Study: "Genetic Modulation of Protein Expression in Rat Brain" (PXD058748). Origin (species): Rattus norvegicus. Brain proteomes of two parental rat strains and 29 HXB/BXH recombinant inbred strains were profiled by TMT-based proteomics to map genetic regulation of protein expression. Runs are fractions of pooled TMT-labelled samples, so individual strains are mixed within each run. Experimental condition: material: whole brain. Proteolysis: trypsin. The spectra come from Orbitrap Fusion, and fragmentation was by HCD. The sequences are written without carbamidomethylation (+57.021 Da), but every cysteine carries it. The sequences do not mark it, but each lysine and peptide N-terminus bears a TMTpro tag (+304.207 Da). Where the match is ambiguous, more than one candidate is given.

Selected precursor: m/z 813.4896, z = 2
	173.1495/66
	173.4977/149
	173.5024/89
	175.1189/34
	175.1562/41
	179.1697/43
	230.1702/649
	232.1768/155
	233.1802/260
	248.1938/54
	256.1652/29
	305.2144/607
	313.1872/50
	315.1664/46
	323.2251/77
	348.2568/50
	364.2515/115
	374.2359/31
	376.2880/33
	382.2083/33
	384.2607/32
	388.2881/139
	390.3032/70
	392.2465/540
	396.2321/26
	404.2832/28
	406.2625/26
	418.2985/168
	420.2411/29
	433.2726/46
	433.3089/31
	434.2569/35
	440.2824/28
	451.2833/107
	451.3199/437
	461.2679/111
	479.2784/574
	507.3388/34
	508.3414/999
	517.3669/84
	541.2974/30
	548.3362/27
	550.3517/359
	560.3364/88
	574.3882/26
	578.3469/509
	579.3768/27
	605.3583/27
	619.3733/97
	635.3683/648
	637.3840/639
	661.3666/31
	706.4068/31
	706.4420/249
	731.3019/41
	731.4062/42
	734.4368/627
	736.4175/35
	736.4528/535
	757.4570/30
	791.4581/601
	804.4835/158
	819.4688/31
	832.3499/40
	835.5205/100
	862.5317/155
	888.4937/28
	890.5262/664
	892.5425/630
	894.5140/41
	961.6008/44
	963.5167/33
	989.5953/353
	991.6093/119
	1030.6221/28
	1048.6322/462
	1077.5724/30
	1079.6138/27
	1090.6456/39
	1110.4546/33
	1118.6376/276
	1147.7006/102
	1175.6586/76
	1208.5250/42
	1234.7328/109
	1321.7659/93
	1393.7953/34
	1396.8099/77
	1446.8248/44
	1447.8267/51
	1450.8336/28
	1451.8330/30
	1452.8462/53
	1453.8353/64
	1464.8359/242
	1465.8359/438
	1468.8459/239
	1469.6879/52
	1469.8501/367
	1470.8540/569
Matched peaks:
451.3199 → y1
508.3414 → y2
637.3840 → y3
736.4528 → y4
835.5205 → y5
892.5425 → y6
991.6093 → y7
1048.6322 → y8
1147.7006 → y9
1234.7328 → y10
392.2465 → b1
479.2784 → b2
578.3469 → b3
635.3683 → b4
734.4368 → b5
791.4581 → b6
890.5262 → b7
989.5953 → b8
1118.6376 → b9
1175.6586 → b10
433.3089 → y1-H2O
619.3733 → y3-H2O
1030.6221 → y8-H2O
461.2679 → b2-H2O
560.3364 → b3-H2O
364.2515 → a1
451.2833 → a2
550.3517 → a3
706.4420 → a5
862.5317 → a7
961.6008 → a8
1090.6456 → a9
804.4835 → precursor-H2O++
256.1652 → int(VGV)
313.1872 → int(VGVG)
305.2144 → intact tag
Shortlist:
  SSVGVGVVEGK, 0.99
Molecular formula: C59[13C]14H126N14[15N]4O22
Calculated monoisotopic mass: 1624.9645 Da
Mass error: +0.1 ppm
Explained intensity: 67%
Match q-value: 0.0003
Precursor neutral mass: 1624.965 Da
Residues the ladder does not order: none